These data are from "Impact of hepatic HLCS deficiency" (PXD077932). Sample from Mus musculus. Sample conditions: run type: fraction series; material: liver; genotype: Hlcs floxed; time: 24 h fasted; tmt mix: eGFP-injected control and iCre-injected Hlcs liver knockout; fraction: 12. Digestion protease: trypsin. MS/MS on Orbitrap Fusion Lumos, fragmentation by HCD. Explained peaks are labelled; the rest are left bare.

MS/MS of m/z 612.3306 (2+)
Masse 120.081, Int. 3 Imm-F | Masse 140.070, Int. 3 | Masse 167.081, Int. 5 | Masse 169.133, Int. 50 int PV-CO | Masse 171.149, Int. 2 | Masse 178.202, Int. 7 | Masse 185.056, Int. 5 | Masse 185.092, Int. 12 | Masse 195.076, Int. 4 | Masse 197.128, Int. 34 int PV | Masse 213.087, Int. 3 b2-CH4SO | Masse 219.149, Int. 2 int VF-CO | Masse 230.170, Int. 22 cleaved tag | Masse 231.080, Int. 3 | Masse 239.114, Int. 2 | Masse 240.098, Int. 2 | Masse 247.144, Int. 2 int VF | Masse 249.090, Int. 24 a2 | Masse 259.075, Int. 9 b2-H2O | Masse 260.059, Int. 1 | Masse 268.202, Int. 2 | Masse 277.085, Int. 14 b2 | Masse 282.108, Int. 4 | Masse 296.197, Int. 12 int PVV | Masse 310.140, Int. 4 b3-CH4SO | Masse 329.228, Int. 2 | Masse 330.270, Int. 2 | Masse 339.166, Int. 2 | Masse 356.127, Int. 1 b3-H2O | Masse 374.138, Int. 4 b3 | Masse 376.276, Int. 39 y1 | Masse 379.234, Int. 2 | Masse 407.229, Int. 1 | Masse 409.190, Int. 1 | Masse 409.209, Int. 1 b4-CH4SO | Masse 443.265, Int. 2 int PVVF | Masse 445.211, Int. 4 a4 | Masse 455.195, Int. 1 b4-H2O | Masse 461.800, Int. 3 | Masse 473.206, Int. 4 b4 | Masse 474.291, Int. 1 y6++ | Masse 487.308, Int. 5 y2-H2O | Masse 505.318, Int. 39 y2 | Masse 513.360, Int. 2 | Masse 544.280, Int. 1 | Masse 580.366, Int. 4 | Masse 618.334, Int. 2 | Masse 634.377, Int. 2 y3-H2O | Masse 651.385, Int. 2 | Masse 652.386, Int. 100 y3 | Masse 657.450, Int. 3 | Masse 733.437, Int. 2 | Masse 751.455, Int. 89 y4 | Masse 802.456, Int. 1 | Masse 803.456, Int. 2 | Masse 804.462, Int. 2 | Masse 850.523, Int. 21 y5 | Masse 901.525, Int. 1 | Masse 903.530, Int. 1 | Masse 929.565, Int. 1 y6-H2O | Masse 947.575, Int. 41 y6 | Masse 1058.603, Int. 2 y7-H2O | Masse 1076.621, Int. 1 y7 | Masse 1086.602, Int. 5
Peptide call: M(ox)EPVVFEK(tmt)
Chance of being right: 0.99
PTMs: oxidation on M1 and a TMT 6/10/11-plex tag on K8
Molecular formula: C53[13C]4H91N10[15N]O16S
Mass error: -0.3 ppm
Matched intensity: 85%
Bonds covered: 7 of 7
Protein match: Stromal membrane-associated protein 2 (Smap2, Q7TN29)
Location: 153-160
Neutral mass: 1222.647 Da